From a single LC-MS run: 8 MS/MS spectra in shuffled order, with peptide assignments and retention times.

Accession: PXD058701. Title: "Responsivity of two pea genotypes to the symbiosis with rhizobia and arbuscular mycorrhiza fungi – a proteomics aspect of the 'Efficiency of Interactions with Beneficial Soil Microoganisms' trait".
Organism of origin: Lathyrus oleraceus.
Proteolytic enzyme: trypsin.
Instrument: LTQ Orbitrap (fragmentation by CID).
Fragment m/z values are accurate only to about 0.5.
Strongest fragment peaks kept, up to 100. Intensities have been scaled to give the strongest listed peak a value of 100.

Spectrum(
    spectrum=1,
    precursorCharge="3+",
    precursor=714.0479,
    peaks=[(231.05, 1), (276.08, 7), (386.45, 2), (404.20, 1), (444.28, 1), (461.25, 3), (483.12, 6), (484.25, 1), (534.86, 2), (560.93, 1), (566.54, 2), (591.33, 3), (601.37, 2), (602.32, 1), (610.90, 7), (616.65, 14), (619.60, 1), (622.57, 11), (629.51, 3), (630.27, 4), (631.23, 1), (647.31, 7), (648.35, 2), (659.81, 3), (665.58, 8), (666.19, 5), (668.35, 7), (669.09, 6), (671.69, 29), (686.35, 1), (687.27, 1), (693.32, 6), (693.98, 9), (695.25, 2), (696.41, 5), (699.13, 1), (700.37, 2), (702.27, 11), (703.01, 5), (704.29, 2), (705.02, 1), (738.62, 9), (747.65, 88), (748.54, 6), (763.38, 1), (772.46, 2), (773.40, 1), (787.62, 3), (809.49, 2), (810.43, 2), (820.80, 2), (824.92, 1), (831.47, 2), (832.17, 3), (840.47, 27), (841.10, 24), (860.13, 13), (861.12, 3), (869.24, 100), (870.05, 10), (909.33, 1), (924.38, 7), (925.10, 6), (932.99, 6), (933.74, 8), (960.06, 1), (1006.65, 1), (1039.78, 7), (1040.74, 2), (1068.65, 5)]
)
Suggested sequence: GAFQGWGTNEGLIISILAHR
Chance of being right: 0.99
Not ruled out: n/a
Labelled peaks:
  869.24 y16^2
  747.65 y14^2
  671.69 y18^3
  840.47 y15^2
  860.13 y16-H2O^2
  622.57 y17^3
  738.62 y14-H2O^2
  647.31 b6
  276.08 b3
  668.35 y12^2
  932.99 y17^2
  696.41 y6
  630.27 b6-NH3
  591.33 y5-H2O
  461.25 b5
  648.35 b6 M+1
  809.49 y7
  631.23 b6-NH3 M+1
tR = 115.7 min

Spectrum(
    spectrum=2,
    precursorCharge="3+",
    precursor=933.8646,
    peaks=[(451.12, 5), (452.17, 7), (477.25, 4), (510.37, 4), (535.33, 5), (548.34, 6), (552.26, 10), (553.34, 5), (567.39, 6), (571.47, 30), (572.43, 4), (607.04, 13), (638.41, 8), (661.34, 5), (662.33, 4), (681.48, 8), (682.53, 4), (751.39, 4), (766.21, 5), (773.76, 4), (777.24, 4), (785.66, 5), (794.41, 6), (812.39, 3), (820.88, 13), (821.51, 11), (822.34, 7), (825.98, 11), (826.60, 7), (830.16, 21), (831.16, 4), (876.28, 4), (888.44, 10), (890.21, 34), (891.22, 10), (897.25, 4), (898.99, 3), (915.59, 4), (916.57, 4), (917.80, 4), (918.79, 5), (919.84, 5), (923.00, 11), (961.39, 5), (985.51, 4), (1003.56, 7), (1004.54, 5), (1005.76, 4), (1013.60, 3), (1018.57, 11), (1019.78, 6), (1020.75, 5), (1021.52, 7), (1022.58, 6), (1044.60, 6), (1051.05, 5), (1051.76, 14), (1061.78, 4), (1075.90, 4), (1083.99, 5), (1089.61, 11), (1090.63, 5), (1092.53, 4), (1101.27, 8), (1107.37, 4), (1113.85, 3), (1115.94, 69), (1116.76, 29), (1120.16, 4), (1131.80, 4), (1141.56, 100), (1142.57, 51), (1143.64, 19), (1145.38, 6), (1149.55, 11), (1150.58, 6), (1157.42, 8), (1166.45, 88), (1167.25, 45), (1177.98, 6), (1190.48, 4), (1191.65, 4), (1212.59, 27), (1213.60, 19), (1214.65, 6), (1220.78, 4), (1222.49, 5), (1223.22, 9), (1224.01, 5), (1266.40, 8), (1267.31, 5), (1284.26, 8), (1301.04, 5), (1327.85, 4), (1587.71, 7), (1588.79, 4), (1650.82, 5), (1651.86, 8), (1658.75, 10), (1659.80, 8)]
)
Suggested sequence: GPNSITPQILKPDLIAPGVNILAGWSK
Chance of being right: 0.99
Not ruled out: n/a
Labelled peaks:
  1141.56 y11
  1166.45 y22^2
  1115.94 y21^2
  1142.57 y11 M+1
  890.21 y17^2
  571.47 y11^2
  1212.59 y12
  830.16 b16^2
  1213.60 y12 M+1
  820.88 b16-H2O^2
  607.04 y12^2
  825.98 y16^2
  1149.55 b11
  552.26 b6-H2O
  888.44 y8
  1658.75 b16
  1659.80 b16 M+1
  1266.40 y24^2
  681.48 b13^2
  1021.52 b10
  452.17 b5-NH3
  1044.60 y10
  794.41 b15^2
  1150.58 b11 M+1
  548.34 y5
  1022.58 b10 M+1
  661.34 y6
  451.12 b5-H2O
  1650.82 y16
  477.25 y4
  1013.60 b20^2
tR = 113.6 min

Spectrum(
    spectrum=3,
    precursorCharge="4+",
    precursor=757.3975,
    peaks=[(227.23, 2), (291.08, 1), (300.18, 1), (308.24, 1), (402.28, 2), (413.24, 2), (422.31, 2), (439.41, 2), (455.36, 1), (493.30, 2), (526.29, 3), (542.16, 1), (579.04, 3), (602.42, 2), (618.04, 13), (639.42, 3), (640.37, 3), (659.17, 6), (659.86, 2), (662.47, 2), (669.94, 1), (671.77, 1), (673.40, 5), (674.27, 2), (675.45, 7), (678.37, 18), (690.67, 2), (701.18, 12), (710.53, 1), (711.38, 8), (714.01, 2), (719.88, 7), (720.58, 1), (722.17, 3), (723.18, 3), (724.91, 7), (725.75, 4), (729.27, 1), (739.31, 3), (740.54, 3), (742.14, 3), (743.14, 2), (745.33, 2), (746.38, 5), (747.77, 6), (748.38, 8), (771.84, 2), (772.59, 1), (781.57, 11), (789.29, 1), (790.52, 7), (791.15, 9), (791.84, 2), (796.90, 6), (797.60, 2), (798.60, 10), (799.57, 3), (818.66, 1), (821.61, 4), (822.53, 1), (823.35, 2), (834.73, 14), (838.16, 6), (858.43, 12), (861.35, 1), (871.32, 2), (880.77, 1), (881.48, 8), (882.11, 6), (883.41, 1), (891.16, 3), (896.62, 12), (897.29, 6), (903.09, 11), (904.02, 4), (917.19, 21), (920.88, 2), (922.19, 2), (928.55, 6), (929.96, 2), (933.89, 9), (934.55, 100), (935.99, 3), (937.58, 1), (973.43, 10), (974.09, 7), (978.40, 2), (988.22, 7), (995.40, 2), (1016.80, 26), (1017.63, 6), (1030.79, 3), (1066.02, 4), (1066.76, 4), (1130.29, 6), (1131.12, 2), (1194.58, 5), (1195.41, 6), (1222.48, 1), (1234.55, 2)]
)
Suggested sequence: LILDAIEQVGGIYVVTADHGNAEDMVKR
Chance of being right: 0.99
Not ruled out: n/a
Labelled peaks:
  934.55 y26^3
  1016.80 y19^2
  678.37 y19^3
  896.62 b8 or y25^3
  858.43 y24^3
  903.09 y16^2
  711.38 y20^3
  988.22 y18^2
  1130.29 y21^2
  821.61 y15^2
  1066.02 y20^2
  639.42 b6
  526.29 b5
  935.99 b18^2
  771.84 y14^2
tR = 105.4 min

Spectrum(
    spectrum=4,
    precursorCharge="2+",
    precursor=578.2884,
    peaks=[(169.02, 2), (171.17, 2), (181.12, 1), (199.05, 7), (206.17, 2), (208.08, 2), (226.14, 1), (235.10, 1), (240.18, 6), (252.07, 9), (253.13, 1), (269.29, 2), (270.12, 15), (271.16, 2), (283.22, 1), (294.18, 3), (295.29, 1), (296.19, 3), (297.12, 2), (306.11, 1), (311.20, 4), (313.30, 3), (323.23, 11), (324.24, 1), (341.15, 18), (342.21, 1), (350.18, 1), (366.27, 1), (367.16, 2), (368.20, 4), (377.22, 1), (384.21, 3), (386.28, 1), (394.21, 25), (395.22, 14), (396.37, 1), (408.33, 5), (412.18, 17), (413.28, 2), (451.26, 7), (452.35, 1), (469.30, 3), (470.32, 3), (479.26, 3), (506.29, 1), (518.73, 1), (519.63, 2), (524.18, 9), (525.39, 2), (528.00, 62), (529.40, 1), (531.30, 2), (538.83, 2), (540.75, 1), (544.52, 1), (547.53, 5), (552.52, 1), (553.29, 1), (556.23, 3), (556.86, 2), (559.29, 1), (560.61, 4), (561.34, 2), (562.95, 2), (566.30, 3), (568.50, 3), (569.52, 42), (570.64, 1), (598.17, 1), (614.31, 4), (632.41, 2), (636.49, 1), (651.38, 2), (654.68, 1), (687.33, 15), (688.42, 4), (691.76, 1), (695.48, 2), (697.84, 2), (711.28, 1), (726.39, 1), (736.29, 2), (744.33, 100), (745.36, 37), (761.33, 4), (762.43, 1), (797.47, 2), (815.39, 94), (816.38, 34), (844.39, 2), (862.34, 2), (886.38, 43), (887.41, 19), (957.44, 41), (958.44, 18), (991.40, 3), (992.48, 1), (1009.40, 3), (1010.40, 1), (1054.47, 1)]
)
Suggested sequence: TPAAAGYETFK
Chance of being right: 0.99
Not ruled out: n/a
Labelled peaks:
  744.33 y6
  815.39 y7
  528.00 y10^2
  886.38 y8
  569.52 parent-H2O^2
  957.44 y9
  745.36 y6 M+1
  816.38 y7 M+1
  394.21 b5-H2O
  887.41 y8 M+1
  341.15 b4
  958.44 y9 M+1
  412.18 b5
  270.12 b3
  687.33 y5
  395.22 y3
  323.23 b4-H2O
  524.18 y4
  252.07 b3-H2O
  199.05 b2
  451.26 b6-H2O
  408.33 y7^2
  761.33 b8
  688.42 y5 M+1
  614.31 b7-H2O
  294.18 y2
  469.30 b6
  479.26 y9^2
  313.30 a4
  991.40 b10-H2O
  384.21 a5
  1009.40 b10
  844.39 b9-H2O
  171.17 a2
  413.28 b5 M+1
  452.35 b6-H2O M+1
  762.43 b8 M+1
  396.37 y3 M+1
  1010.40 b10 M+1
  992.48 b10-H2O M+1
tR = 59.4 min

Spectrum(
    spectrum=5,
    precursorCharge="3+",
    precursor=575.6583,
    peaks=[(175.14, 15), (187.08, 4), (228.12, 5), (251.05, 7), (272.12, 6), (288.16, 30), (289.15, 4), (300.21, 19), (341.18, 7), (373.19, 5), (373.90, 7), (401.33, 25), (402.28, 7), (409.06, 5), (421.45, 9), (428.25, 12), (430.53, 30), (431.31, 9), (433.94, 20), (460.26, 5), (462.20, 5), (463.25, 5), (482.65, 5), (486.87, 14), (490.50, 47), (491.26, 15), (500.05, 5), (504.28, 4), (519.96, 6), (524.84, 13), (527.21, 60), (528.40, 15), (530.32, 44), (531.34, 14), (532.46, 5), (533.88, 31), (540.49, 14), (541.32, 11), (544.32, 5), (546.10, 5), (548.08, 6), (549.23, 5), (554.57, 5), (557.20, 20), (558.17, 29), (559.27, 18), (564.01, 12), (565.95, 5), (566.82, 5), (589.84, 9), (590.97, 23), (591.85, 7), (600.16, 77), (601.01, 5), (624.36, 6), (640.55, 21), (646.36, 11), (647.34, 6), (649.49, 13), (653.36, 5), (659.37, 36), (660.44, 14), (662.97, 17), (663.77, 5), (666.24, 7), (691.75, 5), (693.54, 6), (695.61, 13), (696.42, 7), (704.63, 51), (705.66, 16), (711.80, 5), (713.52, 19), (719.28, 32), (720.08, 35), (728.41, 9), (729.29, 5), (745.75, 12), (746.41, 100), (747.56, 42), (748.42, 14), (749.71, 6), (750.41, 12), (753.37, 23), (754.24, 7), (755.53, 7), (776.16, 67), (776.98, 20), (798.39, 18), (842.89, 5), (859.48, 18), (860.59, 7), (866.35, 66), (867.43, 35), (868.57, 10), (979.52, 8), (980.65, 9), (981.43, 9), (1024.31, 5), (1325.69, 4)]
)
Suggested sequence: LWQVPEILSEEILR
Chance of being right: 0.99
Not ruled out: n/a
Labelled peaks:
  746.41 y6
  600.16 y10^2
  776.16 b13^2
  866.35 b7
  527.21 b4
  490.50 b8^2
  530.32 y4
  747.56 y6 M+1
  659.37 y5
  867.43 b7 M+1
  719.28 b12^2
  533.88 b9^2
  288.16 y2
  430.53 y7^2
  401.33 y3
  753.37 b6
  590.97 y10-H2O^2
  640.55 y11-H2O^2
  433.94 b7^2
  300.21 b2
  713.52 y12^2
  859.48 y7
  662.97 b11^2
  175.14 y1
  528.40 b4 M+1
  486.87 y8^2
  660.44 y5 M+1
  531.34 y4 M+1
  524.84 b9-H2O^2
  649.49 y11^2
  428.25 b3
  421.45 y7-H2O^2
  728.41 y6-H2O
  979.52 b8
  754.24 b6 M+1
  860.59 y7 M+1
  402.28 y3 M+1
  624.36 b5
  272.12 a2
  729.29 y6-H2O M+1
tR = 119.6 min

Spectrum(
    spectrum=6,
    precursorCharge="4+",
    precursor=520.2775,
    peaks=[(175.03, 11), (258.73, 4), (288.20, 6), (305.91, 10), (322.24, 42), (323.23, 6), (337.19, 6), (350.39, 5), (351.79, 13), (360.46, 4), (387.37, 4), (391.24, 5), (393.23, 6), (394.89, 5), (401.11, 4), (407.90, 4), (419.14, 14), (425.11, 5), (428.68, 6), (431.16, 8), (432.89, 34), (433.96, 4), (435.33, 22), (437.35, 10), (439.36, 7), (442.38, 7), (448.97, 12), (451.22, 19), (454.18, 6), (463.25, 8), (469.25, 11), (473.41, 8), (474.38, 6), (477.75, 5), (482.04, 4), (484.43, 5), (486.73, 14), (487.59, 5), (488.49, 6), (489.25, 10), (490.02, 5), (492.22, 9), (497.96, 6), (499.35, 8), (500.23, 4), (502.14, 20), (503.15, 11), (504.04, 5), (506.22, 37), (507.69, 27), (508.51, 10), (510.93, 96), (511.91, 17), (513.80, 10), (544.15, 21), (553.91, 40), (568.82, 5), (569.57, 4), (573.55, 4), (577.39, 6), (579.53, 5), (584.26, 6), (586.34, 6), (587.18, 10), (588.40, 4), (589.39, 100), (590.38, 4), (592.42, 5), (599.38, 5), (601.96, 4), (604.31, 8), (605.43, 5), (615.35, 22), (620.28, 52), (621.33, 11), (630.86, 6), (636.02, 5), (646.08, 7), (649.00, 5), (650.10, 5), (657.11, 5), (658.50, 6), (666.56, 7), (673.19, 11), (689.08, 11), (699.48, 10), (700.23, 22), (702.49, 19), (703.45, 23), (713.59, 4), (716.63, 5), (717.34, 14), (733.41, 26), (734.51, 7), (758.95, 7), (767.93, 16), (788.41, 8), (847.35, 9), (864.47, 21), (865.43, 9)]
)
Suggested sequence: KGGTSIEDLAEKFPDMIVK
Chance of being right: 0.99
Not ruled out: n/a
Labelled peaks:
  589.39 y10^2
  553.91 y9^2
  703.45 y12^2
  615.35 b12^2
  451.22 b9^2
  702.49 y6
  767.93 y13^2
  486.73 b10^2
  351.79 y6^2
  689.08 b13^2
  673.19 b7
  489.25 y8^2
  492.22 b14^3
  788.41 b8
tR = 93.9 min

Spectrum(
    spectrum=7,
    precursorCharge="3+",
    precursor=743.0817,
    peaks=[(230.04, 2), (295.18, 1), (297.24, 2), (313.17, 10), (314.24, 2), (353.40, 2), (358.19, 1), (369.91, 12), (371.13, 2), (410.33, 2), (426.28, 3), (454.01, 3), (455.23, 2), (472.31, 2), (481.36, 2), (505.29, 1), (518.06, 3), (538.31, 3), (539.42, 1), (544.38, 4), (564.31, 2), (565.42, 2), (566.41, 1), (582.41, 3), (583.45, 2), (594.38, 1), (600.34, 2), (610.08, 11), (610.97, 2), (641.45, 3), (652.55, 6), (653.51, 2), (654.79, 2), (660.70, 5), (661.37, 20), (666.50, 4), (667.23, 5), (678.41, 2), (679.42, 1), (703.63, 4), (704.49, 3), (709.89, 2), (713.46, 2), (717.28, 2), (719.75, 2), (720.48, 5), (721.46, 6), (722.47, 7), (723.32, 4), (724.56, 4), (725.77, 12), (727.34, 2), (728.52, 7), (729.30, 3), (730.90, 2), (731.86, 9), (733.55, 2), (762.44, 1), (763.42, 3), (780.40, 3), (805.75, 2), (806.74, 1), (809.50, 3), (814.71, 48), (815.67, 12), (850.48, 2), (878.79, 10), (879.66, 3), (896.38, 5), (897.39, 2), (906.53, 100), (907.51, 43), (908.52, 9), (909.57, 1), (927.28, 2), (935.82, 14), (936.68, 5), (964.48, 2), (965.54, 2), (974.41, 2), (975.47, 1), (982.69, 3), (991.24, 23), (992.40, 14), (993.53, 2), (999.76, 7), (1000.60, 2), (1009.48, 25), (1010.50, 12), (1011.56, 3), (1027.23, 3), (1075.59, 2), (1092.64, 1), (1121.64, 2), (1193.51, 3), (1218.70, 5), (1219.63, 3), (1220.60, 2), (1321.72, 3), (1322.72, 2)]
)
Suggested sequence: TQQNKPAQLPSKPAPPAQAVR
Chance of being right: 0.99
Not ruled out: n/a
Labelled peaks:
  906.53 y9
  814.71 y16^2
  907.51 y9 M+1
  1009.48 b9
  661.37 b12^2
  935.82 y18^2
  369.91 y7^2
  1010.50 b9 M+1
  610.08 y12^2
  878.79 y17^2
  999.76 y19^2
  896.38 b8
  1218.70 y12
  720.48 y7-H2O
  544.38 y5
  666.50 y13^2
  641.45 y6
  1219.63 y12 M+1
  518.06 y10^2
  809.50 y8
  1321.72 b12
  1193.51 b11
  1027.23 b20^2
  709.89 b13^2
  1121.64 y11
  897.39 b8 M+1
  1322.72 b12 M+1
tR = 50.7 min

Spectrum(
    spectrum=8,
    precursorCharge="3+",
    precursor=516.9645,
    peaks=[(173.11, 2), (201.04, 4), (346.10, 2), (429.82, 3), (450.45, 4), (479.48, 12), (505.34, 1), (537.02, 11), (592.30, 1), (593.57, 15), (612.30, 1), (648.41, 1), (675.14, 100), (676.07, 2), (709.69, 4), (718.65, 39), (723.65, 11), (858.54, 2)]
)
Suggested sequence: ISYIDVPITFRPK
Chance of being right: 0.99
Not ruled out: n/a
Labelled peaks:
  675.14 y11^2
  718.65 y12^2
  593.57 y10^2
  479.48 y8^2 or y12^3
  537.02 y9^2
  709.69 y12-H2O^2
  201.04 b2
  450.45 y11^3
  429.82 y7^2
  858.54 y7
  592.30 b5
  648.41 y5
tR = 89.3 min